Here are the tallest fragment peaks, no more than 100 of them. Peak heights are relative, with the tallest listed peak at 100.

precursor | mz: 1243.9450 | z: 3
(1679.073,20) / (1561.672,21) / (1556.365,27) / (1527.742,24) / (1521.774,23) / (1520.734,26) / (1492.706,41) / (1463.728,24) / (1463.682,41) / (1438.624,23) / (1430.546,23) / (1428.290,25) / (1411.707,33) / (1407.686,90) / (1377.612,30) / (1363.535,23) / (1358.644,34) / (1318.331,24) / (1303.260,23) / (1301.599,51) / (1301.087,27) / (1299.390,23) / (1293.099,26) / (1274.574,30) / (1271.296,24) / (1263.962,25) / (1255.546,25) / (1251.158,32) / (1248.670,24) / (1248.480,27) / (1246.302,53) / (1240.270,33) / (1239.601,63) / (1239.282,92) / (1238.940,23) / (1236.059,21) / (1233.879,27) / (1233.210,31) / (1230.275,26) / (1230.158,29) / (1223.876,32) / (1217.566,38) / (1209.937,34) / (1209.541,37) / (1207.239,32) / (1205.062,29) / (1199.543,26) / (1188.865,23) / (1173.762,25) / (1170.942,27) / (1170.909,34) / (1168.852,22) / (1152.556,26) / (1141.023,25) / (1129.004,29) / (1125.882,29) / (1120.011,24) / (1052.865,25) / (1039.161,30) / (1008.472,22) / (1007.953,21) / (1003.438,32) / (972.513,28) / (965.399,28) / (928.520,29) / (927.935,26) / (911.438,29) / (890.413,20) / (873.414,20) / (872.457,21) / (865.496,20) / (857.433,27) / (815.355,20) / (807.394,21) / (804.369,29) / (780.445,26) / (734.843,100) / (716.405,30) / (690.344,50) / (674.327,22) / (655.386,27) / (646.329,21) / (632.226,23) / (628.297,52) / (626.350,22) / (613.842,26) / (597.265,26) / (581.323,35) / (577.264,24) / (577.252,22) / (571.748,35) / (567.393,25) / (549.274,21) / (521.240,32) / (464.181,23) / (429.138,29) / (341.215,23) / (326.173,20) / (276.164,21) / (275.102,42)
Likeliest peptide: GYDQLLNLVLDQTIEYLRDPDDEYKISEDTR
Estimated probability: 90%
Modified residues: none; Chemical formula: C163H253N41O59; Calculated monoisotopic mass: 3728.8057 Da; Bonds covered: 8 of 30; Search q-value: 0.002; Precursor neutral mass: 3728.813 Da; Stretches of unproven order: G1-Q4, L8-L10, D11-E15, Y16-D21, D22-D29, T30-R31
Interpreted peaks:
* 628.30 = y10²⁺
* 1301.60 = y21²⁺+i
* 690.34 = b6
* 1301.09 = y21²⁺
* 1520.73 = y25²⁺
* 577.26 = b5
* 1463.73 = y24²⁺
* 1120.01 = y18-H2O²⁺
* 464.18 = b4
* 276.16 = y2
* 1007.95 = y16²⁺

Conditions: Derived from Adineta vaga. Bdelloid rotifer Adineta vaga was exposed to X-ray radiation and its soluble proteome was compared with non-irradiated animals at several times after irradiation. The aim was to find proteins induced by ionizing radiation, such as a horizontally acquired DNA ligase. Sample details: material: whole animal soluble protein extract. The enzyme used for digestion was trypsin. The experiment used timsTOF Pro as its mass spectrometer.